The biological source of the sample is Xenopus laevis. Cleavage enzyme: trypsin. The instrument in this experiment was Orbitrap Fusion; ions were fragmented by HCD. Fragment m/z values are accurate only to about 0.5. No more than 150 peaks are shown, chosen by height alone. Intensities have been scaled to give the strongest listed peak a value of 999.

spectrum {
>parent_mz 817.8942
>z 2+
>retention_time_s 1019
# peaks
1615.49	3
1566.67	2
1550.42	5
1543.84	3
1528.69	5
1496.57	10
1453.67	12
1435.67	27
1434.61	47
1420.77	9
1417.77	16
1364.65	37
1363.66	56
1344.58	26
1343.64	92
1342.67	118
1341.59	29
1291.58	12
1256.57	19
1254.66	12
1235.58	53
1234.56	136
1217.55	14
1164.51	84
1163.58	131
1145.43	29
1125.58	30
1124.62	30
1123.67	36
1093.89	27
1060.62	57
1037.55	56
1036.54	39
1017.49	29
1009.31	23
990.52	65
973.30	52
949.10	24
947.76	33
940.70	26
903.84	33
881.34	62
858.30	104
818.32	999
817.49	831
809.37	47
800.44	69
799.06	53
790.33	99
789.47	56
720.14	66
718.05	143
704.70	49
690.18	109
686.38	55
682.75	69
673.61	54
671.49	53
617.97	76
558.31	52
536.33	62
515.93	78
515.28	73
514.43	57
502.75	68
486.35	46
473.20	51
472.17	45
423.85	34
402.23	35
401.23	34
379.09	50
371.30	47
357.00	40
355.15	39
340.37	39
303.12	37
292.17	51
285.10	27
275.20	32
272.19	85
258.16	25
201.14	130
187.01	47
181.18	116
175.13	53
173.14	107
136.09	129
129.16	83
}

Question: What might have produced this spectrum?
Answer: SLAEACSDGDVNAVRK
Match confidence: firm, 99%

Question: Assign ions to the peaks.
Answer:
y1-H2O 129.16
a2 173.14
b2 201.14
b3 272.19
y2 303.12
b4 401.23
y3 402.23
b5 472.17
y4 473.20
y12^2+ 617.97
y6 686.38
y14^2+ 718.05
y8 858.30
y10 1060.62
b12-NH3 1145.43
y11 1163.58
y11 13C 1164.51
y12-NH3 1217.55
y12 1234.56
y12 13C 1235.58
y13 1363.66
y13 13C 1364.65
y14 1434.61
y14 13C 1435.67

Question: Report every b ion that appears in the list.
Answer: b2, b3, b4 and b5.